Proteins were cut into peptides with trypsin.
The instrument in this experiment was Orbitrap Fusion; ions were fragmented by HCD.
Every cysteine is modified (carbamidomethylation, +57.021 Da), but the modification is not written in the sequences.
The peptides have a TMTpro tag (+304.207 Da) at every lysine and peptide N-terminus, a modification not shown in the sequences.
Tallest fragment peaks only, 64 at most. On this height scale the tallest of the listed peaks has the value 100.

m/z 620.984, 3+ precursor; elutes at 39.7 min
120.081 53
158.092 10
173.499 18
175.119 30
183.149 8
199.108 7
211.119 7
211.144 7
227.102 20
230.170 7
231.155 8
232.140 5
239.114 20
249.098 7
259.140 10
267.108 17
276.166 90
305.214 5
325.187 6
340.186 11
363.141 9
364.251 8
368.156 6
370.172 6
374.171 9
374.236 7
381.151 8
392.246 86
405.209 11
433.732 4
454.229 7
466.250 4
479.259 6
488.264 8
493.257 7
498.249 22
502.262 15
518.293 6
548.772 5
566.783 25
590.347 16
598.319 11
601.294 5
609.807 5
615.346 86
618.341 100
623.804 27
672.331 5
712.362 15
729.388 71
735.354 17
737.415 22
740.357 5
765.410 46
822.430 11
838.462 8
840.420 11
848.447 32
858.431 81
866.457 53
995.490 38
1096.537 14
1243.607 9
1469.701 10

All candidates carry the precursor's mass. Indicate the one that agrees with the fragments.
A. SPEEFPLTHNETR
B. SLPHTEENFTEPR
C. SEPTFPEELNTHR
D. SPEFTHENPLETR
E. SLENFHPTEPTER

SPEFTHENPLETR, option D.

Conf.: 0.99
Fragment ions: 618.34 b3; 276.17 y2; 392.25 b1; 615.35 y5; 858.43 y7; 729.39 y6; 866.46 b5; 120.08 imm(F); 765.41 b4; 995.49 y8; 848.45 b5-H2O; 175.12 y1; 623.80 b8(2+); 566.78 b7(2+); 737.42 a4; 498.25 y8(2+); 227.10 int PE; 239.11 int TH; 267.11 int HE; 735.35 y12(2+); 590.35 a3; 712.36 y6-NH3; 502.26 b6(2+); 1096.54 y9; 598.32 y5-NH3; 405.21 y3; 840.42 y7-H2O; 340.19 int PLE; 1469.70 y12; 259.14 y2-NH3; 158.09 y1-NH3; 374.17 int PEF; 363.14 int HEN-H2O; 1243.61 y10; 838.46 a5; 183.15 int PL-CO; 364.25 a1; 381.15 int HEN; 249.10 int HE-H2O; 211.12 int TH-CO; 493.26 b6-H2O(2+); 199.11 int PE-CO; 211.14 int PL; 454.23 int ENPL; 368.16 int THE; 518.29 y4; 325.19 int NPL; 548.77 y9(2+); 305.21 cleaved tag; 672.33 b9(2+)